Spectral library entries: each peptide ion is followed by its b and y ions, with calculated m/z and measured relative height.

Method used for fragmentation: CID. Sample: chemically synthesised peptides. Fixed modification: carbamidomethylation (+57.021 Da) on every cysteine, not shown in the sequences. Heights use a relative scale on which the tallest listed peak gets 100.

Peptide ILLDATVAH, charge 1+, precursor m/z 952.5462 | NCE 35
[
mass=326.182;height=21 (y(3)+)
mass=427.230;height=21 (y(4)+)
mass=455.286;height=27 (b(4)+)
mass=498.267;height=63 (y(5)+)
mass=526.324;height=21 (b(5)+)
mass=613.294;height=81 (y(6)+)
mass=627.371;height=21 (b(6)+)
mass=726.378;height=100 (y(7)+)
mass=797.477;height=88 (b(8)+)
mass=839.462;height=23 (y(8)+)
]

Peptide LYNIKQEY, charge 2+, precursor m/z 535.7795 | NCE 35
[
mass=182.081;height=19 (y(1)+)
mass=277.155;height=29 (b(2)+)
mass=311.124;height=2 (y(2)+)
mass=380.721;height=2 (b(6)++)
mass=391.198;height=22 (b(3)+)
mass=397.706;height=3 (y(6)++)
mass=439.182;height=5 (y(3)+)
mass=445.243;height=20 (b(7)++)
mass=479.237;height=3 (y(7)++)
mass=504.282;height=17 (b(4)+)
mass=567.277;height=37 (y(4)+)
mass=632.377;height=2 (b(5)+)
mass=680.361;height=21 (y(5)+)
mass=760.435;height=11 (b(6)+)
mass=794.404;height=100 (y(6)+)
mass=889.478;height=46 (b(7)+)
mass=957.468;height=6 (y(7)+)
]

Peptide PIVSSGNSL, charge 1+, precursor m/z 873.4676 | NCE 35
[
mass=310.213;height=19 (b(3)+)
mass=333.177;height=3 (y(3)+)
mass=390.198;height=2 (y(4)+)
mass=397.245;height=36 (b(4)+)
mass=477.230;height=27 (y(5)+)
mass=484.277;height=22 (b(5)+)
mass=541.298;height=18 (b(6)+)
mass=564.262;height=100 (y(6)+)
mass=655.341;height=73 (b(7)+)
mass=663.331;height=75 (y(7)+)
mass=742.373;height=88 (b(8)+)
mass=776.415;height=3 (y(8)+)
]

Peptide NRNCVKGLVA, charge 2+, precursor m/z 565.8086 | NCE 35
[
mass=189.123;height=4 (y(2)+)
mass=271.151;height=5 (b(2)+)
mass=359.229;height=2 (y(4)+)
mass=385.194;height=3 (b(3)+)
mass=386.698;height=4 (b(6)++)
mass=415.208;height=10 (b(7)++)
mass=471.751;height=52 (b(8)++)
mass=487.324;height=10 (y(5)+)
mass=508.787;height=2 (y(9)++)
mass=521.285;height=100 (b(9)++)
mass=545.225;height=10 (b(4)+)
mass=644.293;height=70 (b(5)+)
mass=746.423;height=1 (y(7)+)
mass=772.388;height=33 (b(6)+)
mass=829.410;height=4 (b(7)+)
mass=860.466;height=1 (y(8)+)
mass=942.494;height=4 (b(8)+)
]

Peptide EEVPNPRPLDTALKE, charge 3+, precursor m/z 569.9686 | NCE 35
[
mass=259.092;height=2 (b(2)+)
mass=358.161;height=2 (b(3)+)
mass=443.748;height=6 (y(8)++)
mass=521.798;height=2 (y(9)++)
mass=561.324;height=4 (y(5)+)
mass=627.346;height=11 (y(11)++)
mass=666.309;height=2 (b(6)+)
mass=675.872;height=91 (y(12)++)
mass=676.351;height=100 (y(6)+)
mass=716.875;height=2 (b(13)++)
mass=725.407;height=9 (y(13)++)
mass=780.923;height=9 (b(14)++)
mass=886.488;height=8 (y(8)+)
]

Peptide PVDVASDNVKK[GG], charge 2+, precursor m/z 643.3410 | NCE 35
[
mass=197.128;height=11 (b(2)+)
mass=261.156;height=4 (y(1)+)
mass=312.155;height=66 (b(3)+)
mass=389.251;height=19 (y(2)+)
mass=402.714;height=1 (y(6)++)
mass=411.224;height=34 (b(4)+)
mass=438.233;height=2 (y(7)++)
mass=482.261;height=30 (b(5)+)
mass=488.319;height=16 (y(3)+)
mass=513.267;height=1 (b(10)++)
mass=545.280;height=18 (y(9)++)
mass=569.293;height=13 (b(6)+)
mass=594.815;height=15 (y(10)++)
mass=602.362;height=35 (y(4)+)
mass=684.320;height=17 (b(7)+)
mass=717.389;height=21 (y(5)+)
mass=798.363;height=4 (b(8)+)
mass=804.421;height=83 (y(6)+)
mass=875.458;height=100 (y(7)+)
mass=897.431;height=14 (b(9)+)
mass=974.527;height=31 (y(8)+)
mass=1089.553;height=71 (y(9)+)
mass=1188.622;height=4 (y(10)+)
]